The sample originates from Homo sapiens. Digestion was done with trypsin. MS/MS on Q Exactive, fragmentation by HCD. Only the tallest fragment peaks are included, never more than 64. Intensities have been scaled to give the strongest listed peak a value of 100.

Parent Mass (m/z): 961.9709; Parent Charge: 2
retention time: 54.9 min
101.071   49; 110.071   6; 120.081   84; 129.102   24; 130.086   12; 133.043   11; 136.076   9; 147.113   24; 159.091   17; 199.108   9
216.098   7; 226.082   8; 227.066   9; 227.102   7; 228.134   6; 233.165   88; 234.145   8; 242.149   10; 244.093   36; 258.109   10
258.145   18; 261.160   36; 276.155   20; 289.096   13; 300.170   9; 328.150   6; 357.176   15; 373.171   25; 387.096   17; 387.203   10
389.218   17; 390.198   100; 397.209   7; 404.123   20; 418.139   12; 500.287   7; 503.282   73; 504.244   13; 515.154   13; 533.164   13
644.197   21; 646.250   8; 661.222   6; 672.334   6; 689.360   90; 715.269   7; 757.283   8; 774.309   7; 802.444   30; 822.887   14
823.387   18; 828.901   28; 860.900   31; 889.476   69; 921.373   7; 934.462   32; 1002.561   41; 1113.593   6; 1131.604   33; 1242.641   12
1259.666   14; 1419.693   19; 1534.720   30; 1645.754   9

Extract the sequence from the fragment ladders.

The precursor sits at m/z 961.9709 with charge 2+, so the neutral mass is 1921.927 Da.

The y series goes from the C-terminus, and its starting value is water plus a proton (19.018):
y1 147.113: +128.095 = K
y2 276.155: +129.042 = E
y3 390.198: +114.043 = N
y4 503.282: +113.084 = L/I
y5 689.360: +186.078 = W
y6 802.444: +113.084 = L/I
y7 889.476: +87.032 = S
y8 1002.561: +113.085 = L/I
y9 1131.604: +129.043 = E
y10 1259.666: +128.062 = Q
y11 1419.693: +160.027 = C(+57.02)
y12 1534.720: +115.027 = D
Difference between MH+ and the last y ion: 388.21 = a stretch that the mass alone does not identify

b series from the N-terminal end, starting value H+ (1.007):
b2 261.160: +260.153 = a mass that would fit F + L/I
b3 389.218: +128.058 = Q
b4 504.244: +115.026 = D
b? 921.373: +417.129 = a stretch that the mass alone does not identify

Result: [260.153]QDC[+57.0215]QELSLWLNEK, incomplete where a mass is shown. I and L are not distinguished.

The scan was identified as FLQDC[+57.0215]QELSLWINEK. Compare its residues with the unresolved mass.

260.153: FL, 260.152 by calculation
Whole peptide: calculated 1921.924 Da, measured 1921.927.

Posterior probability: 99%
Peaks accounted for: [(147.113, "y1"), (276.155, "y2"), (390.198, "y3"), (503.282, "y4"), (689.360, "y5"), (802.444, "y6"), (889.476, "y7"), (1002.561, "y8"), (1131.604, "y9"), (1259.666, "y10"), (1419.693, "y11"), (1534.720, "y12"), (261.160, "b2"), (389.218, "b3"), (504.244, "b4"), (921.373, "b7"), (129.102, "y1-H2O"), (130.086, "y1-NH3"), (258.145, "y2-H2O"), (373.171, "y3-NH3"), (672.334, "y5-NH3"), (1113.593, "y9-H2O"), (1242.641, "y10-NH3"), (1645.754, "y13-NH3"), (822.887, "y13-H2O 2+"), (233.165, "a2"), (216.098, "int(QD-CO)"), (228.134, "int(IN)"), (242.149, "int(LQ)"), (244.093, "int(QD)"), (258.109, "int(QE)"), (289.096, "int(C[+57.0215]Q)"), (300.170, "int(LW)"), (357.176, "int(LQD)"), (387.203, "int(SLW)"), (404.123, "int(QDC[+57.0215])"), (418.139, "int(C[+57.0215]QE)"), (500.287, "int(LSLW)"), (533.164, "int(DC[+57.0215]QE)"), (101.071, "imm. Q"), (120.081, "imm. F"), (133.043, "imm. C(cam)"), (159.091, "imm. W"), (823.387, "y13-H2O 2+ iso1")]